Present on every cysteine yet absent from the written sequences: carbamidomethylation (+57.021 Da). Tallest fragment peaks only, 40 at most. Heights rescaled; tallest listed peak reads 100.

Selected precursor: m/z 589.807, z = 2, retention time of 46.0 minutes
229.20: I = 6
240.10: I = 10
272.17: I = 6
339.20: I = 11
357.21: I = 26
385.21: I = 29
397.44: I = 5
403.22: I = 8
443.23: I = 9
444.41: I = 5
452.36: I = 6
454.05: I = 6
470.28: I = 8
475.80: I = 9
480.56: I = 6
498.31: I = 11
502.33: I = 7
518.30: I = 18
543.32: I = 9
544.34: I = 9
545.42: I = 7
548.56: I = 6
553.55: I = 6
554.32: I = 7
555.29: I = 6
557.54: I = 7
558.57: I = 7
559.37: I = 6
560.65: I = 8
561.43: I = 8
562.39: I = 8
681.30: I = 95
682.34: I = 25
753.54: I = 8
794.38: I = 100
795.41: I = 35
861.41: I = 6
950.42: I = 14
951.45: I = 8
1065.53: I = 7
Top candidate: IS(+27.99)GVIYDEVR [moderate]; alternatively (+27.99)-ISGVIYDEVR [very weak]
Too few site-determining ions to place the modification firmly.
Species: Trypanosoma cruzi
Neutral mass: 1177.599 Da
Labelled peaks (best match):
229.20: I = 6 "b2"
240.10: I = 10 "?"
272.17: I = 6 "?"
339.20: I = 11 "?"
357.21: I = 26 "a4"
385.21: I = 29 "b4"
397.44: I = 5 "?"
403.22: I = 8 "y3"
443.23: I = 9 "?"
444.41: I = 5 "?"
452.36: I = 6 "?"
454.05: I = 6 "?"
470.28: I = 8 "a5"
475.80: I = 9 "y8^2+"
480.56: I = 6 "?"
498.31: I = 11 "b5"
502.33: I = 7 "?"
518.30: I = 18 "y4"
543.32: I = 9 "?"
544.34: I = 9 "?"
545.42: I = 7 "?"
548.56: I = 6 "?"
553.55: I = 6 "?"
554.32: I = 7 "?"
555.29: I = 6 "?"
557.54: I = 7 "?"
558.57: I = 7 "?"
559.37: I = 6 "?"
560.65: I = 8 "?"
561.43: I = 8 "?"
562.39: I = 8 "?"
681.30: I = 95 "y5"
682.34: I = 25 "y5 M+1"
753.54: I = 8 "?"
794.38: I = 100 "y6"
795.41: I = 35 "y6 M+1"
861.41: I = 6 "?"
950.42: I = 14 "y8"
951.45: I = 8 "y8 M+1"
1065.53: I = 7 "y9"

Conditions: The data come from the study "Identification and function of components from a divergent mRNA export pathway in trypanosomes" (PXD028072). The sample material stems from Trypanosoma cruzi Dm28c. The sample: strain: Dm28c; treatment: pull-down bait TcSub2. The protease used was trypsin. The experiment used LTQ Orbitrap XL ETD as its mass spectrometer. MS2 resolution: low (0.5 m/z tolerance).